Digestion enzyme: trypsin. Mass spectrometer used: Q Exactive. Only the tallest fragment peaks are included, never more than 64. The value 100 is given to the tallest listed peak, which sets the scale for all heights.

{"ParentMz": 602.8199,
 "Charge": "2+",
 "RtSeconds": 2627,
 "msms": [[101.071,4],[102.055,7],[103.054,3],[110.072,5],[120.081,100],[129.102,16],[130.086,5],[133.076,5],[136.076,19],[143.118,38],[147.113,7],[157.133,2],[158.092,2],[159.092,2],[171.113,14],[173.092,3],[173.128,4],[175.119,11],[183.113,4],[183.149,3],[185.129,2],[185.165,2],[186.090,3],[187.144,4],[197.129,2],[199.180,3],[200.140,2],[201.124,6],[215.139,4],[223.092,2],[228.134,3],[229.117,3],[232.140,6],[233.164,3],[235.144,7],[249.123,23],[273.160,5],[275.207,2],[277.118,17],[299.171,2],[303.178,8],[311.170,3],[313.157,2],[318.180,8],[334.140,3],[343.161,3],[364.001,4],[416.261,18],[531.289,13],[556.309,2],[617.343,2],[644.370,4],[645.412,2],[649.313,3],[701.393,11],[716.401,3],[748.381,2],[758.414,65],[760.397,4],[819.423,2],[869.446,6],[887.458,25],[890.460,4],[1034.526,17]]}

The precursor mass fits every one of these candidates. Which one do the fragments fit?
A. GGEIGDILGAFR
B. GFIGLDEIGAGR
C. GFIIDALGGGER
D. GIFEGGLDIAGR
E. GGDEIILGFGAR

Choice D, GIFEGGLDIAGR.

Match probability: 0.99
Peak labels: 102.055 imm E; 120.081 imm F; 143.118 a2+; 157.133 int(IA-CO); 158.092 y1-NH3+; 171.113 b2+; 175.119 y1+; 185.129 int(IA); 201.124 int(LD-CO); 228.134 int(GGL); 229.117 int(LD); 232.140 y2+; 249.123 int(FE-CO); 277.118 int(FE); 303.178 y3+; 318.180 b3+; 334.140 int(FEG); 343.161 int(GGLD); 416.261 y4+; 531.289 y5+; 644.370 y6+; 701.393 y7+; 758.414 y8+; 869.446 y9-H2O+; 887.458 y9+; 1034.526 y10+